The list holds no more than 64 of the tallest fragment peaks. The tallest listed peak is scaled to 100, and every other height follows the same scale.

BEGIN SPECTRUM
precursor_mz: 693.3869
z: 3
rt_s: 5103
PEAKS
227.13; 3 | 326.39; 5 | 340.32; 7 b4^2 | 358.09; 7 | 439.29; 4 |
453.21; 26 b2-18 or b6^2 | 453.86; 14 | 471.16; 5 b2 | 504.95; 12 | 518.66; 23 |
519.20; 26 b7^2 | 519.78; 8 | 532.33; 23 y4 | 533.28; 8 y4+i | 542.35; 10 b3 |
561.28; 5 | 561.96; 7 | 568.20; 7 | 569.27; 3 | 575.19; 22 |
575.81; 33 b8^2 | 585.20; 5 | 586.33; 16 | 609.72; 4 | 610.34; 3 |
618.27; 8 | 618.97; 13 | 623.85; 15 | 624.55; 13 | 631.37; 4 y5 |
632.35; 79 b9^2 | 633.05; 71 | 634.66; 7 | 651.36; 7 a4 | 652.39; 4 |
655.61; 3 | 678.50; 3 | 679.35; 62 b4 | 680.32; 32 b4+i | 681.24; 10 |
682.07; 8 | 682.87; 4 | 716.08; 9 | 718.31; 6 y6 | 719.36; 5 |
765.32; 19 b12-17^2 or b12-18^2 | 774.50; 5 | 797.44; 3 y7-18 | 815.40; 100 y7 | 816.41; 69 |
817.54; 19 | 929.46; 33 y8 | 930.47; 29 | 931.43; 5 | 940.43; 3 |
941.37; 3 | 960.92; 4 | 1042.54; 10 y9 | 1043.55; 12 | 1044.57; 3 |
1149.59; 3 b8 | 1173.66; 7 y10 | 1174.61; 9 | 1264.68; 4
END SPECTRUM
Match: [TMT6plex]-LQAHPEMLNPSVPLFR
P(correct): 0.99
Modifications: a TMT 6/10/11-plex tag on the N-terminus
Formula: C92[13C]4H153N24[15N]O24S
Monoisotopic mass: 2077.1346 Da
Explained intensity: 51%
Bonds covered: 10 of 15
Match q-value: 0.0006
Protein: Glyoxylate/hydroxypyruvate reductase A (ghrA, P75913)
Protein positions: 74-89
Taxon: Escherichia coli
Precursor neutral mass: 2077.139 Da

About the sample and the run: Species sampled: Escherichia coli. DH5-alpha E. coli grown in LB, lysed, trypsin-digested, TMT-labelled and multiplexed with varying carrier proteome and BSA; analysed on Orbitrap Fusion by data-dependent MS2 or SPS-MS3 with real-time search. Conditions of this sample: strain: DH5-alpha; material: cell lysate digest; medium: LB broth. Enzyme: trypsin. Instrument: Orbitrap Fusion, CID. Fragment tolerance: 0.5 m/z.